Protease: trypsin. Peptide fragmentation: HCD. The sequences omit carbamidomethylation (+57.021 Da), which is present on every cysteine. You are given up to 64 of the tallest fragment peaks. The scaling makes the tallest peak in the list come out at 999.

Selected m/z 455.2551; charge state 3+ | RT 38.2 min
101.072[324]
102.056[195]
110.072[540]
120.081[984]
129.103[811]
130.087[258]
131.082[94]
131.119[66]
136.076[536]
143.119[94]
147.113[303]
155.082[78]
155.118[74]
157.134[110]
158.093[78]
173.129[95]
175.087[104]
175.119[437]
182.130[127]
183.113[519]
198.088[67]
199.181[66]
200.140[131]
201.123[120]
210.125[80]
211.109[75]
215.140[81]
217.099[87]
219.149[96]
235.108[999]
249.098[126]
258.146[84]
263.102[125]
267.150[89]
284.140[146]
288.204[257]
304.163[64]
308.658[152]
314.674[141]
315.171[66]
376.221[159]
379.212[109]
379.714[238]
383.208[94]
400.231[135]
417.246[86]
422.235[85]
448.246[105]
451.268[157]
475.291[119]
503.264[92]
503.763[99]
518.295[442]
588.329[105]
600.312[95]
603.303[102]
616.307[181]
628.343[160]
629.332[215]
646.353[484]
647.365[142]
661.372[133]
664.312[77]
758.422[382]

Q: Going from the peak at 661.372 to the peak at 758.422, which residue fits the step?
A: The residue mass of proline (P) is 97.053, which matches the gap of 97.050.

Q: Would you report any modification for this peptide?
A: No, none.

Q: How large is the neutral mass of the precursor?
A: Subtract 1.00728 from the m/z and multiply the result by 3: 1362.743 Da.

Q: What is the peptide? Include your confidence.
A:
1. QVLQHPWVTQK (prob. 99%)

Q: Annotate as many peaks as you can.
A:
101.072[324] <a1>
102.056[195] <?>
110.072[540] <immonium H>
120.081[984] <?>
129.103[811] <y1-H2O>
130.087[258] <y1-NH3>
131.082[94] <?>
131.119[66] <?>
136.076[536] <?>
143.119[94] <?>
147.113[303] <y1>
155.082[78] <?>
155.118[74] <?>
157.134[110] <?>
158.093[78] <?>
173.129[95] <?>
175.087[104] <?>
175.119[437] <?>
182.130[127] <?>
183.113[519] <?>
198.088[67] <?>
199.181[66] <?>
200.140[131] <a2>
201.123[120] <?>
210.125[80] <b2-H2O>
211.109[75] <b2-NH3>
215.140[81] <?>
217.099[87] <?>
219.149[96] <?>
235.108[999] <?>
249.098[126] <?>
258.146[84] <y2-NH3>
263.102[125] <?>
267.150[89] <?>
284.140[146] <?>
288.204[257] <?>
304.163[64] <?>
308.658[152] <?>
314.674[141] <?>
315.171[66] <?>
376.221[159] <y3>
379.212[109] <int. LQH>
379.714[238] <y6++>
383.208[94] <int. PWV>
400.231[135] <?>
417.246[86] <?>
422.235[85] <?>
448.246[105] <y7++>
451.268[157] <b4-H2O>
475.291[119] <y4>
503.264[92] <y8-H2O++>
503.763[99] <y8-NH3++>
518.295[442] <?>
588.329[105] <b5-H2O>
600.312[95] <?>
603.303[102] <?>
616.307[181] <?>
628.343[160] <?>
629.332[215] <?>
646.353[484] <?>
647.365[142] <?>
661.372[133] <y5>
664.312[77] <?>
758.422[382] <y6>

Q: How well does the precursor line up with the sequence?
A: The calculated m/z equals 455.2542; accordingly, the error equals +1.9 ppm.

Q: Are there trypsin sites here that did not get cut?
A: None.